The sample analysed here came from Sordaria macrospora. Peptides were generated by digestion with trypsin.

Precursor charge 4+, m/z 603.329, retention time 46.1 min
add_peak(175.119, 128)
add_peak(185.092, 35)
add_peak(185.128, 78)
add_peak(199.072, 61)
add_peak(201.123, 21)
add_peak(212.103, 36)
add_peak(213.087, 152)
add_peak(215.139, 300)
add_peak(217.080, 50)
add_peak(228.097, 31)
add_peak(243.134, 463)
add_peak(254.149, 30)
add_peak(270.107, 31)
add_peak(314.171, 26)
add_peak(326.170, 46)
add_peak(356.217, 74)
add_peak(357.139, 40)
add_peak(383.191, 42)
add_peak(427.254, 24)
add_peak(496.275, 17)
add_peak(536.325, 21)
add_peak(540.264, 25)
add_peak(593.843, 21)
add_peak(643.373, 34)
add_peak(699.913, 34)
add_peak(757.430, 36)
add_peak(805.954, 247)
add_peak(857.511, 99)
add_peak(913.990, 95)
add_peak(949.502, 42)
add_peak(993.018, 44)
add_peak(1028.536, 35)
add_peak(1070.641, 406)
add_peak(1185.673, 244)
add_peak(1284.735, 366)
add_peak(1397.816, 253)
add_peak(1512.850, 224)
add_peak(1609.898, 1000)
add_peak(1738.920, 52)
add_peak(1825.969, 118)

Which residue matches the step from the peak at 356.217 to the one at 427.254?
The two peaks differ by 71.037; this matches alanine (A), residue mass 71.037.

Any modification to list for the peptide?
No, none to report.

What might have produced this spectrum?
LEIASASEPDIVDGRPTLAATKR
Estimated probability: 99%
Alternative assignments: n/a

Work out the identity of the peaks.
175.119,y1
185.092,internal-PD-CO
185.128,internal-IA
199.072,internal-SE-H2O
213.087,internal-PD
215.139,a2
217.080,internal-SE
243.134,b2
314.171,internal-EIA
326.170,internal-PDI
356.217,b3
427.254,b4
496.275,b5-H2O
540.264,internal-PDIVD
857.511,y8
1070.641,y10
1185.673,y11
1284.735,y12
1397.816,y13
1512.850,y14
1609.898,y15
1825.969,y17

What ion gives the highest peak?
m/z 1609.898 is labelled y15, which refers to the last 15 residues (PDIVDGRPTLAATKR), charge 1+.

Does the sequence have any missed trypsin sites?
Yes, 1: after K22.

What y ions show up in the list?
y1, y8, y10, y11, y12, y13, y14, y15 and y17.

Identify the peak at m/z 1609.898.
Peak m/z 1609.898 -> y15: the last 15 residues (PDIVDGRPTLAATKR), charge 1+.